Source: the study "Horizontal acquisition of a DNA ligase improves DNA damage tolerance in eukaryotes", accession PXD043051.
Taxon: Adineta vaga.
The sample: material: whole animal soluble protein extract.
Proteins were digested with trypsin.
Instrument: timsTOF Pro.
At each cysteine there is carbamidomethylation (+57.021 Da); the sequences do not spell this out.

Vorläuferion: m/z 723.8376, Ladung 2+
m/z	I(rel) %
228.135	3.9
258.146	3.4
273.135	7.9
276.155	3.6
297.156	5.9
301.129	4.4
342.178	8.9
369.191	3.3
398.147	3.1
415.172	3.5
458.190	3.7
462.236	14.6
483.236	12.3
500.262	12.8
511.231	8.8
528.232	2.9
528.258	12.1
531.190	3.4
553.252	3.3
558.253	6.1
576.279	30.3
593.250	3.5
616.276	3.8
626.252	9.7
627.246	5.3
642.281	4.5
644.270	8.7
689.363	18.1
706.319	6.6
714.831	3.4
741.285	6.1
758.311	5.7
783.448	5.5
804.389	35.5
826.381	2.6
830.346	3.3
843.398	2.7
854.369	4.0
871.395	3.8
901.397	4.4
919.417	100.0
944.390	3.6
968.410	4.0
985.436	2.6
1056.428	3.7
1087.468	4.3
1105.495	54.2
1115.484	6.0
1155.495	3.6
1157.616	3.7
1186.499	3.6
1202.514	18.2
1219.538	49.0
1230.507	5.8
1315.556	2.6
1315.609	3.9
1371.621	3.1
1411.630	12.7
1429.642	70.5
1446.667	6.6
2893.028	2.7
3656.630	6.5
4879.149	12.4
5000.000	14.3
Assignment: GGINWDDINWEK
ID confidence: firm, 99%
Modified residues: none | Chemical formula: C65H91N17O21 | Monoisotopic mass: 1445.6575 Da | Precursor mass error: +2.1 ppm | Bond coverage: 8 of 11 | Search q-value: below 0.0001 | Source protein: Uncharacterized protein (EDS130_LOCUS19632, A0A815N972) | Position in protein: 167-178 | Stretches of unproven order: G1-I3, E11-K12
Peak annotations: b3 at 228.135; y2-H2O at 258.146; int. NW-CO at 273.135; y2 at 276.155; int. NW at 301.129; b4 at 342.178; int. DDIN at 458.190; y3 at 462.236; a5 at 500.262; b5-NH3 at 511.231; b5 at 528.258; y8++ at 553.252; y4 at 576.279; b6-NH3 at 626.252; y5 at 689.363; precursor-H2O++ at 714.831; b7-NH3 at 741.285; b7 at 758.311; y6 at 804.389; a8 at 843.398; b8-NH3 at 854.369; b8 at 871.395; y7 at 919.417; b9-NH3 at 968.410; b9 at 985.436; y8 at 1105.495; y9-NH3 at 1202.514; y9 at 1219.538; y10-NH3 at 1315.609; precursor at 1446.667